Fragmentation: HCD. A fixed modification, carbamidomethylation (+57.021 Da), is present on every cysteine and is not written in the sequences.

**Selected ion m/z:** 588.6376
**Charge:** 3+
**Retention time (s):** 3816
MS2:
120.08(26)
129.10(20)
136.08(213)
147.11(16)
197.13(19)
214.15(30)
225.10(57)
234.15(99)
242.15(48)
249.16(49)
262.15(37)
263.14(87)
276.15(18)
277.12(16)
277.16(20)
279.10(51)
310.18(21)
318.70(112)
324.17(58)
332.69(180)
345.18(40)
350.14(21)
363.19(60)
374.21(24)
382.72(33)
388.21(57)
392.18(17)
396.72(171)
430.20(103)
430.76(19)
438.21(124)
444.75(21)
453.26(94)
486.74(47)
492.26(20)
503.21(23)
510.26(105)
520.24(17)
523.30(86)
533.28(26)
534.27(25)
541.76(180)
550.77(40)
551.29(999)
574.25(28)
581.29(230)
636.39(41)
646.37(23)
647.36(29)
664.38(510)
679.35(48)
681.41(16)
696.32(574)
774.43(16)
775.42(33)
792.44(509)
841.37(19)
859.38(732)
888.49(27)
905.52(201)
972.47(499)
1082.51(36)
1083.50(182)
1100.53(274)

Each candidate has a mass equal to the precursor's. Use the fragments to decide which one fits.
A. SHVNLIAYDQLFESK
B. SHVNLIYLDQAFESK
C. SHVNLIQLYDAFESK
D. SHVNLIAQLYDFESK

C, peptide SHVNLIQLYDAFESK. Number of matched b and y ions: 13 for A, 14 for B, 23 for C and 13 for D.

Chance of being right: 99%
Peaks accounted for: 120.08: Imm-F | 129.10: y(1)-H2O | 136.08: Imm-Y | 147.11: y(1) | 214.15: int(IQ-CO) | 225.10: b(2) | 234.15: y(2) | 242.15: int(IQ) | 249.16: int(LY-CO) | 276.15: b(5)^2+ | 277.12: int(FE) | 277.16: int(LY) | 279.10: int(YD) | 324.17: b(3) | 332.69: b(6)^2+ | 345.18: y(3)-H2O | 350.14: int(YDA) | 363.19: y(3) | 388.21: b(7)-NH3^2+ | 392.18: int(LYD) | 396.72: b(7)^2+ | 430.20: y(7)^2+ | 438.21: b(4) | 444.75: b(8)-NH3^2+ | 453.26: b(8)^2+ | 486.74: y(8)^2+ | 510.26: y(4) | 520.24: int(QLYD) | 523.30: a(5) | 533.28: b(5)-H2O | 534.27: b(5)-NH3 | 541.76: y(9)-H2O^2+ | 550.77: y(9)^2+ | 551.29: b(5) | 581.29: y(5) | 636.39: a(6) | 646.37: b(6)-H2O | 647.36: b(6)-NH3 | 664.38: b(6) | 696.32: y(6) | 774.43: b(7)-H2O | 775.42: b(7)-NH3 | 792.44: b(7) | 841.37: y(7)-H2O | 859.38: y(7) | 888.49: b(8)-NH3 | 905.52: b(8) | 972.47: y(8) | 1082.51: y(9)-H2O | 1083.50: y(9)-NH3 | 1100.53: y(9)